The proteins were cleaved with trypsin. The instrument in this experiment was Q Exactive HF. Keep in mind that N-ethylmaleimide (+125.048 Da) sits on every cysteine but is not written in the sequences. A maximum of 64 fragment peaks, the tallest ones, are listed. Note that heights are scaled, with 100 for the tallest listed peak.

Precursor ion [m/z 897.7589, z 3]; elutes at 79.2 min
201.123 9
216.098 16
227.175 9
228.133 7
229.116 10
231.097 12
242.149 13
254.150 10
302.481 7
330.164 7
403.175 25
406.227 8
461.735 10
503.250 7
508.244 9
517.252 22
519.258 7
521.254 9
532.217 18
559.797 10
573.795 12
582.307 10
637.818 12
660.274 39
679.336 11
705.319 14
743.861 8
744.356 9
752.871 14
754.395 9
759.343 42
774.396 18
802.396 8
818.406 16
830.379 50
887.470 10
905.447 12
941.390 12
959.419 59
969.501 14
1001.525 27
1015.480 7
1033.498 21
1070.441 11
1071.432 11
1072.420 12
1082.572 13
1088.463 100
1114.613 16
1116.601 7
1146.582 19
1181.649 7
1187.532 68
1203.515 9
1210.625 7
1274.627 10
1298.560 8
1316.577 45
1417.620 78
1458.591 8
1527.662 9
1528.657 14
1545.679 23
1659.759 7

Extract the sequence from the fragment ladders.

With a charge of 3+, the precursor at m/z 897.7589 amounts to 2690.255 Da as a neutral molecule.

From the C-terminus, the y series, with water plus one proton (19.018) as its origin:
y2 403.175: +384.157 = a gap consistent with C(+125.05) + R
y3 532.217: +129.042 = E
y4 660.274: +128.057 = Q
y5 759.343: +99.069 = V
y6 830.379: +71.036 = A
y7 959.419: +129.040 = E
y8 1088.463: +129.044 = E
y9 1187.532: +99.069 = V
y10 1316.577: +129.045 = E
y11 1417.620: +101.043 = T
y12 1545.679: +128.059 = Q
Delta (MH+ - last y): 1145.58 = a gap (residues unknown)

The b series goes from the N-terminus, and its starting value is a proton (1.007):
b 519.258: +518.251 = a gap (residues unknown)
b 705.319: +186.061 = a gap consistent with W, or A + D, or E + G
b 818.406: +113.087 = L/I
b 905.447: +87.041 = S
b 1033.498: +128.051 = Q
b 1146.582: +113.084 = L/I
b 1274.627: +128.045 = Q

The steps fix <518.251><186.061>LSQLQTEVEEAVQE<384.157>, where a mass stands for residues that they leave open. Leu and Ile weigh the same, so both are written L.

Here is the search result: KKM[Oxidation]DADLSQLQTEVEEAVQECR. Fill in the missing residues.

518.251: KKM[Oxidation]D, 518.252 by calculation
186.061: AD, 186.064 by calculation
384.157: C[Nethylmaleimide]R, 384.158 by calculation
Peptide mass: 2690.253 Da (calculated).

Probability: 99%
Peaks accounted for: 201.123 = int. LS, 216.098 = int. SQ, 228.133 = int. VQ, 229.116 = int. DL, 231.097 = int. TE, 242.149 = int. QL, 330.164 = int. TEV, 403.175 = y2, 508.244 = b9-H2O²⁺, 517.252 = b9²⁺, 519.258 = b4, 532.217 = y3, 573.795 = b10²⁺, 637.818 = b11²⁺, 660.274 = y4, 679.336 = b12-H2O²⁺, 705.319 = b6, 743.861 = b13-H2O²⁺, 744.356 = b13-NH3²⁺, 752.871 = b13²⁺, 759.343 = y5, 802.396 = b14²⁺, 818.406 = b7, 830.379 = y6, 905.447 = b8, 959.419 = y7, 969.501 = b9-CH4SO, 1015.480 = b9-H2O, 1033.498 = b9, 1071.432 = y8-NH3, 1088.463 = y8, 1146.582 = b10, 1187.532 = y9, 1274.627 = b11, 1298.560 = y10-H2O, 1316.577 = y10, 1417.620 = y11, 1527.662 = y12-H2O, 1528.657 = y12-NH3, 1545.679 = y12